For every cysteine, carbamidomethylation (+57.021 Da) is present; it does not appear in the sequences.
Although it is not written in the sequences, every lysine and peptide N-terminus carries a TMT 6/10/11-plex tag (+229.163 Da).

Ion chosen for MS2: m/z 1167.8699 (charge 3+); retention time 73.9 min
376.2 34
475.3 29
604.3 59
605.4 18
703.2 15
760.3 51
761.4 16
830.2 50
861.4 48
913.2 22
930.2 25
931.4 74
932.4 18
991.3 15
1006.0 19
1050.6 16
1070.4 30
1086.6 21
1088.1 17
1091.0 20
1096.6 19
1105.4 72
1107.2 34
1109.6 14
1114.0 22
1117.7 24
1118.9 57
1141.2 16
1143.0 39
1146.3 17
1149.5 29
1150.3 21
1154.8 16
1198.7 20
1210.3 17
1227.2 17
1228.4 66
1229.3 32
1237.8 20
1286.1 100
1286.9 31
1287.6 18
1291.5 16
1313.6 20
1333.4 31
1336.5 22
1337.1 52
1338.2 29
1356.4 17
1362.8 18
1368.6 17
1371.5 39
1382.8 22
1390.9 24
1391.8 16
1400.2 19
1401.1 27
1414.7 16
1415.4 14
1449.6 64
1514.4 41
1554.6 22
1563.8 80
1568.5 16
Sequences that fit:
  QENTQTPTVQEES[Phospho]EEEEVDETGVEVK | low
  QENTQTPT[Phospho]VQEESEEEEVDETGVEVK | very low
  QENTQT[Phospho]PTVQEESEEEEVDETGVEVK | very low
Organism: Mus musculus
Observed mass: 3500.588 Da
Fragment matches (top candidate):
y1 +K	376.2
y2 +V	475.3
y3 +E	604.3
y5 +GV	760.3
y6 +T	861.4
y8 +DE	1105.4
y10 +EV	1333.4
y19++	1237.8
y20++ +P	1286.1
y21++ +T	1336.5
b5	830.2
b6 +T	931.4
b17++	1149.5
b21++	1371.5
b22++ +G	1400.2
b23++ +V	1449.6
b24++ +E	1514.4
b25++ +V	1563.8
y21-H3PO4++	1287.6
b6-H2O	913.2
b22-H2O++	1390.9
b25-H2O++	1554.6
b9 or y19-H2O++	1228.4
y3 isotope	605.4
y5 isotope	761.4
b6 isotope	932.4

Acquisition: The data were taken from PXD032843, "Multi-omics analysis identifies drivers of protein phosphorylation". Derived from Mus musculus. Conditions of this sample: strain: Collaborative Cross strains (mixed in multiplex); material: liver; treatment: fasted 6 hours; extract: Fe-NTA phosphopeptide enrichment; multiplexed samples: male and female mice of 58 Collaborative Cross strains plus pooled reference. The peptides come from proteins digested with trypsin. Fragmentation technique: CID. Low-resolution MS/MS; allow 0.5 m/z on fragment masses.